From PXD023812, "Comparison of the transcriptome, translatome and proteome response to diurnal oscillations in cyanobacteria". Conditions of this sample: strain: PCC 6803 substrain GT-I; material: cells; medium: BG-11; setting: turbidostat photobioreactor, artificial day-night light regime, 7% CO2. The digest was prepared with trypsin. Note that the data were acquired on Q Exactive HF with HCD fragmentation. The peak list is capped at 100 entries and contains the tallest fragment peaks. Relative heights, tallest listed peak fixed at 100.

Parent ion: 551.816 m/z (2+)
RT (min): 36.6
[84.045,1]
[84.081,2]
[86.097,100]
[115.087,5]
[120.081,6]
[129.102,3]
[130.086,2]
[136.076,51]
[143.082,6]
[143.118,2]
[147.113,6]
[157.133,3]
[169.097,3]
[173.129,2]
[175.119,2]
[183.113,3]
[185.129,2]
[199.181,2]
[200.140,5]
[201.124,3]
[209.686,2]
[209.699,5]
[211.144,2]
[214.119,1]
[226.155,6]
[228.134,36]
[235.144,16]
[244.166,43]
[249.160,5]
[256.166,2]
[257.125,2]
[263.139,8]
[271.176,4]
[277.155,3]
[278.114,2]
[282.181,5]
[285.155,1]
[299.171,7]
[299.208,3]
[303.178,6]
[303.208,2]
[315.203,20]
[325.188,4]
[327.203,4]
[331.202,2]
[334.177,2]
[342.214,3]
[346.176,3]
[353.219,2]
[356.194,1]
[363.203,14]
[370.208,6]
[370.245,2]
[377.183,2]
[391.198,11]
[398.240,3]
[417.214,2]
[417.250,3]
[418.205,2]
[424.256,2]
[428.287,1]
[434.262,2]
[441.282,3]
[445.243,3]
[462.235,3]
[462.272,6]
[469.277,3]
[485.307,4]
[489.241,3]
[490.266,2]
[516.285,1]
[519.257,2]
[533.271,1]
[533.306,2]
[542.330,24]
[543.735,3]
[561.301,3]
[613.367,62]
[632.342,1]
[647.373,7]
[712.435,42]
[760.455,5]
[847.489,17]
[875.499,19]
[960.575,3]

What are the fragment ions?
84.081  imm K-NH3
86.097  imm L/I
129.102  y1-H2O
130.086  y1-NH3
136.076  imm Y
147.113  y1
157.133  internal IA-CO
169.097  internal AP
185.129  internal IA
200.140  a3
226.155  y2-H2O
228.134  b3
235.144  internal YV-CO
244.166  y2
249.160  internal LY-CO
263.139  internal YV
277.155  internal LY
282.181  internal IAP
285.155  internal VAGG
299.171  internal AGGI
315.203  y3
334.177  internal GLY
363.203  a4
391.198  b4
428.287  y4
462.272  a5
485.307  y5
490.266  b5
533.306  a6
542.330  y6
561.301  b6
613.367  y7
712.435  y8
875.499  y9

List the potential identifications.
GGLYVAGGIAPK (99%)

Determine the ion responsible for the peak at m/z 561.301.
m/z 561.301 corresponds to b6, i.e. the first 6 residues (GGLYVA), charge 1+.

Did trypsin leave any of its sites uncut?
None present.